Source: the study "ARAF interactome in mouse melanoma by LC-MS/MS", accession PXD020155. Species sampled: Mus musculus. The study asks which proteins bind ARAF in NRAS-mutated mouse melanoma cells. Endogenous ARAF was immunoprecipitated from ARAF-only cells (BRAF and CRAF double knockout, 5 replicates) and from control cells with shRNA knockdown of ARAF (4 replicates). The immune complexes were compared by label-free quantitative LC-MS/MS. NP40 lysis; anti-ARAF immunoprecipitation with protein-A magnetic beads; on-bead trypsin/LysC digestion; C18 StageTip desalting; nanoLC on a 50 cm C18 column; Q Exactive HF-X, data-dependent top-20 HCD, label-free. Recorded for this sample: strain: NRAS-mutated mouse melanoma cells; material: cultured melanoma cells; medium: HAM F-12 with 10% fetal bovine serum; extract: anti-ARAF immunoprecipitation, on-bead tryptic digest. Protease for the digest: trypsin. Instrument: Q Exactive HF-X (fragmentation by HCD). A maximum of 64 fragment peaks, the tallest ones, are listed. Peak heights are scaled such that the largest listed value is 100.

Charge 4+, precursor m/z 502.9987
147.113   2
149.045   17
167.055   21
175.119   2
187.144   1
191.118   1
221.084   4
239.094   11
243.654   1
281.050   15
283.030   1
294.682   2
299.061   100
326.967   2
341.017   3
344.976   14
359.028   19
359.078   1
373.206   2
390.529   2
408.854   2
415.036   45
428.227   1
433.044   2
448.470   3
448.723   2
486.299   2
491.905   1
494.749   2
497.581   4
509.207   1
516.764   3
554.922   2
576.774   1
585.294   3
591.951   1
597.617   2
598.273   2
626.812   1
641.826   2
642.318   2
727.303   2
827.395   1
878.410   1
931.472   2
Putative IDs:
#1 FAHGNAELHEWEERRK - probable, 90%
Modified residues: none | Calculated mass: 2007.9664 Da | Error: -0.3 ppm | Matched intensity: 10% | Bond coverage: 9 of 15 | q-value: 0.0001 | From protein: C3H1-type domain-containing protein (Zc3h7a, Q3UBH9) | Protein positions: 922-937
Peak labels:
mz,ion
147.11,y1
191.12,a2
294.68,y4^2
390.53,y8^3
428.23,y9^3
448.47,y14^4
448.72,y14^4 M+1
516.76,y7^2
576.77,y8-17^2
585.29,y8^2
597.62,y14^3
598.27,b6
641.83,y9^2
727.30,b7
827.40,y13^2
931.47,y15^2